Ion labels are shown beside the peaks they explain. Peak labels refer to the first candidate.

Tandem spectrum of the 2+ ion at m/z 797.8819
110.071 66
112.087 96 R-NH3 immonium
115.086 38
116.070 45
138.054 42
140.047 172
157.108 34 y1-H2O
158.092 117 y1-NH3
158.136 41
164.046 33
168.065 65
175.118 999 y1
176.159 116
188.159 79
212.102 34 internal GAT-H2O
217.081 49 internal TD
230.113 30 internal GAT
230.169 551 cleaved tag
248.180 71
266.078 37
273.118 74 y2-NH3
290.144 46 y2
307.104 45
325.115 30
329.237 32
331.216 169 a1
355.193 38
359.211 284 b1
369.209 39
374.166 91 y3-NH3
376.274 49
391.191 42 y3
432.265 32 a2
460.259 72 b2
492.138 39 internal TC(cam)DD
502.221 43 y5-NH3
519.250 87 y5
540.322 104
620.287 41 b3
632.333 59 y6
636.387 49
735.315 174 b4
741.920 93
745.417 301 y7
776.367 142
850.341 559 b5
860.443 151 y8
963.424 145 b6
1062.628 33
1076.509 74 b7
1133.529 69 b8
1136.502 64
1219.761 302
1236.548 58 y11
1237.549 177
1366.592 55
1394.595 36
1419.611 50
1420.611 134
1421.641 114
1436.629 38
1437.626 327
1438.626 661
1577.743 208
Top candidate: (tmt)-ETC(cam)DDILGATDR
Assignment confidence: 0.99
Modified residues: a TMT 6/10/11-plex tag on the N-terminus and carbamidomethylation on C3; Formula: C61[13C]4H108N17[15N]O26S; Calculated monoisotopic mass: 1593.7507 Da; Precursor mass error: -0.9 ppm; Explained intensity: 55%; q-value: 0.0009; Protein match: Talin (NEMVEDRAFT_v1g159935, A7RL15); Observed mass: 1593.749 Da; Peptide ends: one end was not made by the enzyme; Residues whose order the peaks leave open: none

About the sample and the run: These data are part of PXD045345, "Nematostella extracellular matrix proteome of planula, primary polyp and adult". The sample derives from Nematostella vectensis. Protease used: trypsin. Tandem mass spectra were obtained on Q Exactive.